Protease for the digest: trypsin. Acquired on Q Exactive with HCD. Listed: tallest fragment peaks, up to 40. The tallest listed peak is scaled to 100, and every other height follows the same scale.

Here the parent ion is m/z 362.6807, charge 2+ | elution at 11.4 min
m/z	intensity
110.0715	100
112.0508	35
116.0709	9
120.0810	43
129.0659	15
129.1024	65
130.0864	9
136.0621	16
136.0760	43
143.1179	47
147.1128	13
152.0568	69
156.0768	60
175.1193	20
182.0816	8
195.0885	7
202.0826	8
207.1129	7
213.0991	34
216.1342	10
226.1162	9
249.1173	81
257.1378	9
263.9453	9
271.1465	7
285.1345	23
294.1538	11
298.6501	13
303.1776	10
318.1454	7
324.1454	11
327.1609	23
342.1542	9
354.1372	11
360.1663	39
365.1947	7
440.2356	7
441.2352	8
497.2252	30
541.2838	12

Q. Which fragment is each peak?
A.
156.0768: y1 +H
213.0991: y2 +G
360.1663: y3 +F
497.2252: y4 +H
249.1173: y4^2
298.6501: y5^2 +V
327.1609: y6^2 +G
129.0659: b2 +AG
365.1947: b4 +VH
195.0885: y2-H2O
342.1542: y3-H2O
257.1378: internal HF-CO
285.1345: internal HF
294.1538: internal GVH
110.0715: imm. H
120.0810: imm. F

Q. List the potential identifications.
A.
- AGVHFGH (prob. 99%)

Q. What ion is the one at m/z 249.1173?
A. m/z 249.1173 is due to y4^2, that is, the last 4 residues (HFGH), charge 2+.